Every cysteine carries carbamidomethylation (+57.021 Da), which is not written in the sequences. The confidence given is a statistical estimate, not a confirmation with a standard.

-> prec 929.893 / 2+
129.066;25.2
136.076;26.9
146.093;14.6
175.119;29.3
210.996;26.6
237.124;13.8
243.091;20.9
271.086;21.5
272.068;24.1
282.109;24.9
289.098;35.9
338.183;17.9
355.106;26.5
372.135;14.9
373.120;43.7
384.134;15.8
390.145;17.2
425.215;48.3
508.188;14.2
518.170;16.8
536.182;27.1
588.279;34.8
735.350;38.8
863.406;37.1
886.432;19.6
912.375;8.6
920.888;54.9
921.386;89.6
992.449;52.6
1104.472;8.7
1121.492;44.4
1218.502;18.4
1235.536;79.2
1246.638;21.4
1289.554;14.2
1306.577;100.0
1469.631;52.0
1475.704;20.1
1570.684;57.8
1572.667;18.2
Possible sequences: {"QCTYANEEQFYSYR": "99%"}
Theoretical neutral mass: 1857.7628 Da
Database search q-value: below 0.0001
From protein: Purine nucleoside phosphorylase (BruAb1_1519, Q57BY7)
Location: 230-243
Order not shown by the fragments: Q1-C2
Fragment annotation: 175.119 is y1, 338.183 is y2, 425.215 is y3, 588.279 is y4, 735.350 is y5, 863.406 is y6, 992.449 is y7, 1121.492 is y8, 1235.536 is y9, 1306.577 is y10, 1469.631 is y11, 1570.684 is y12, 289.098 is b2, 390.145 is b3, 1104.472 is y8-NH3, 1218.502 is y9-NH3, 1289.554 is y10-NH3, 271.086 is b2-H2O, 272.068 is b2-NH3, 372.135 is b3-H2O, 373.120 is b3-NH3, 536.182 is b4-NH3, 920.888 is parent-H2O++, 136.076 is imm. Y, 921.386 is parent-H2O++ isotope

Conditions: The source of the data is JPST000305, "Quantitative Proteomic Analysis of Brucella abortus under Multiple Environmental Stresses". Sample: Brucella abortus. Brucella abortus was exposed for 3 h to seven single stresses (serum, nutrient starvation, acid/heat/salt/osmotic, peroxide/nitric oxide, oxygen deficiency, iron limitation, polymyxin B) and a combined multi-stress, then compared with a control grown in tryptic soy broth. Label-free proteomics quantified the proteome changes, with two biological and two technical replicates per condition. Sample details: strain: 104-M; material: cells. Protein digestion was performed with trypsin. Instrument of acquisition: Q Exactive.